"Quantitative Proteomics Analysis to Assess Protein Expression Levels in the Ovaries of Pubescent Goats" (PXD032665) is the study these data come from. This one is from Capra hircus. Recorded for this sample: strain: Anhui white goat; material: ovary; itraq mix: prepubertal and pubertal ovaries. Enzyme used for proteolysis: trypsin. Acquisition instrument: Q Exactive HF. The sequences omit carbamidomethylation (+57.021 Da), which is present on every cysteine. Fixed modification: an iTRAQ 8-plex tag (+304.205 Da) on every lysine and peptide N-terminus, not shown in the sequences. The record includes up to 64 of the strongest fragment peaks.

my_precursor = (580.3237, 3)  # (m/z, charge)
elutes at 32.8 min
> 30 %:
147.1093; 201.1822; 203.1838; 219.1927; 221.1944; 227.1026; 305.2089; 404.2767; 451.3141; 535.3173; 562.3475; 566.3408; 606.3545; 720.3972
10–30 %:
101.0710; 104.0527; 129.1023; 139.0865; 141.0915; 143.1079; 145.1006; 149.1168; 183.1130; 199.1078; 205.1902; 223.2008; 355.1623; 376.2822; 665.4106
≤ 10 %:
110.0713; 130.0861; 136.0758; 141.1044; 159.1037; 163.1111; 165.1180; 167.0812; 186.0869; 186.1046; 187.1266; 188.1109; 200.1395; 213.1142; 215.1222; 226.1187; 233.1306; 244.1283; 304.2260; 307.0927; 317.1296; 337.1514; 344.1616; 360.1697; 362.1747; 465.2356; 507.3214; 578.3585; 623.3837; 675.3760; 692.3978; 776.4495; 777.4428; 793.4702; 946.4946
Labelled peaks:
451.3141  y1 +K
566.3408  y2 +D
665.4106  y3 +V
793.4702  y4 +Q
404.2767  b1 +V
535.3173  b2 +M
606.3545  b3 +A
720.3972  b4 +N
946.4946  b6 +PE
776.4495  y4-NH3
376.2822  a1
507.3214  a2
578.3585  a3
692.3978  a4
101.0710  Imm-Q
104.0527  Imm-M
305.2089  cleaved tag
Sequence: VMANPEQVDK
How sure: secure, 99%
Theoretical neutral mass: 1737.9545 Da
Backbone bonds with an ion: 8 of 9
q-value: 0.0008
Protein match: X-ray repair cross-complementing protein 6 (XRCC6, A0A8C2P7H1)
Protein positions: 454-463